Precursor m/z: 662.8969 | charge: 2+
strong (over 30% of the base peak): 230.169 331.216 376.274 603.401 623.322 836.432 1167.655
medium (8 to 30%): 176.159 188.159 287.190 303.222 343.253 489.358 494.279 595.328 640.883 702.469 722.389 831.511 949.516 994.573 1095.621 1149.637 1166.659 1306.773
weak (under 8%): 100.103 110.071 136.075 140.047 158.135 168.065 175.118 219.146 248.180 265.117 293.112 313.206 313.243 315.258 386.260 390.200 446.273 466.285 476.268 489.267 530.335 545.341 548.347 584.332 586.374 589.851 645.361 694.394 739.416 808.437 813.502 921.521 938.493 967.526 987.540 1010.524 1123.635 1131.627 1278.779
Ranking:
1. [TMT6plex]-TYEVNIK[TMT6plex] (99%)
Mods: a TMT 6/10/11-plex tag on the N-terminus and a TMT 6/10/11-plex tag on K7; Calculated monoisotopic mass: 1323.7804 Da; Precursor error: -0.9 ppm; Explained intensity: 59%; Bond coverage: 6 of 6; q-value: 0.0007; Measured neutral mass: 1323.779 Da; Order taken from the database: none
Ions assigned: 376.27: y1, 489.36: y2, 603.40: y3, 702.47: y4, 831.51: y5, 994.57: y6, 331.22: b1, 494.28: b2, 623.32: b3, 722.39: b4, 836.43: b5, 949.52: b6, 586.37: y3-17, 813.50: y5-18, 476.27: b2-18, 303.22: a1, 466.29: a2, 595.33: a3, 694.39: a4, 808.44: a5, 921.52: a6, 265.12: int. YE-28, 293.11: int. YE, 136.08: Y immonium, 230.17: tag ion

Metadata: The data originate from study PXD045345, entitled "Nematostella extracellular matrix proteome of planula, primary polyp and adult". organism=Nematostella vectensis. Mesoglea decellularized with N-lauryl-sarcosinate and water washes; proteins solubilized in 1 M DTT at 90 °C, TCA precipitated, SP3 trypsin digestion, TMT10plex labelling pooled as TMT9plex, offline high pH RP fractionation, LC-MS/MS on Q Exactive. Sample details: material: decellularized mesoglea (extracellular matrix). Protein cleavage by trypsin. Instrument for these spectra: Q Exactive.